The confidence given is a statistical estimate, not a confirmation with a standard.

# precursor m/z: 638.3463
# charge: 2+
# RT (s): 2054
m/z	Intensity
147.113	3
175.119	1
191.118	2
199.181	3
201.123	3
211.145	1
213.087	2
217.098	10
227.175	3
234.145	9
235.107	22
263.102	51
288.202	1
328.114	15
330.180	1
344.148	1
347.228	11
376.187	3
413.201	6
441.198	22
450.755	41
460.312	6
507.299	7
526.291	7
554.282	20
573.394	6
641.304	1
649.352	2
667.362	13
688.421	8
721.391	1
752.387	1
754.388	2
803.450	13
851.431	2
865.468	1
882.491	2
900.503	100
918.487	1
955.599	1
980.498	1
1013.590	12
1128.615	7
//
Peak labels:
m/z 147.113: y1 +K
m/z 234.145: y2 +S
m/z 347.228: y3 +L
m/z 460.312: y4 +I
m/z 573.394: y5 +L
m/z 688.421: y6 +D
m/z 803.450: y7 +D
m/z 900.503: y8 +P
m/z 450.755: y8 2+
m/z 1013.590: y9 +L
m/z 507.299: y9 2+
m/z 1128.615: y10 +D
m/z 263.102: b2 +FD
m/z 376.187: b3 +L
m/z 882.491: y8-H2O
m/z 235.107: a2
m/z 199.181: internal LI-CO
m/z 201.123: internal LS
m/z 211.145: internal LP
m/z 213.087: internal PD
m/z 227.175: internal LI
m/z 328.114: internal PDD
m/z 441.198: internal DLPD
m/z 554.282: internal PDDLI
m/z 667.362: internal PDDLIL
Assignment: FDLPDDLILSK
Posterior probability: 0.99
Mods: none
Formula: C59H94N12O19
Theoretical neutral mass: 1274.6758 Da
Error: +1.7 ppm
Bonds covered: 10 of 10
Measured neutral mass: 1274.678 Da
Order not fixed by the main ion series: none

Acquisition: organism=Arabidopsis thaliana. The protein sample was treated with trypsin for digestion.